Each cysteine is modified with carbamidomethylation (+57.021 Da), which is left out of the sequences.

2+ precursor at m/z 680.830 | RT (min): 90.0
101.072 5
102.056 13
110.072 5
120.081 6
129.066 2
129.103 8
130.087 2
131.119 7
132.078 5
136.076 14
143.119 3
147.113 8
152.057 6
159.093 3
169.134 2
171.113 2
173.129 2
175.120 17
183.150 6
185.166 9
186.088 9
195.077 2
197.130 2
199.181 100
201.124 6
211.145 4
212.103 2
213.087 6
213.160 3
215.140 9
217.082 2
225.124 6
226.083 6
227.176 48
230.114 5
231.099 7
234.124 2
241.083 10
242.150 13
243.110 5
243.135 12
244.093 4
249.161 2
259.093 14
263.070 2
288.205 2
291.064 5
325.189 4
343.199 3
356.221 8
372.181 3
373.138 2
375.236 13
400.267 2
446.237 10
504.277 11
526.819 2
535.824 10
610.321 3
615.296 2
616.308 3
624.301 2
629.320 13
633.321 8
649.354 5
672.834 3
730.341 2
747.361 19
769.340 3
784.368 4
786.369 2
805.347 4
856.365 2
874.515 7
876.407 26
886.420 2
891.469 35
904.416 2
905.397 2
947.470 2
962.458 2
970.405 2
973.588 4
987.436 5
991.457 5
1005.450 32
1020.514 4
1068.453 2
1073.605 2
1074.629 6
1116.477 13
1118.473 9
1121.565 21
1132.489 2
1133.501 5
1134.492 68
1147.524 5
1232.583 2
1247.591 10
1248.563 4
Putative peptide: LLEEENQ[+0.9840]ESLR, 0.95
Residues whose order the peaks leave open: none
Annotated peaks: immonium E 102.06, int(SL-CO) 173.13, y1 175.12, a2 199.18, int(SL) 201.12, int(LE-CO) 215.14, int(ES) 217.08, int(LE-H2O) 225.12, int(EN-H2O) 226.08, b2 227.18, int(EE-CO) 231.10, int(EE-H2O) 241.08, int(LE) 243.14, int(EN) 244.09, int(EE) 259.09, y2 288.21, b3 356.22, int(EEN) 373.14, y3 375.24, y4 504.28, y5 633.32, y6-NH3 730.34, y6 747.36, y7 876.41, y8-H2O 987.44, y8 1005.45, y9-H2O 1116.48, y9 1134.49

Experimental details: The sample was taken from Homo sapiens. Sample details: material: cells; extract: HLA class I bound peptides (immunoprecipitation); fraction: SCX fraction 1. Spectra were acquired by HCD fragmentation.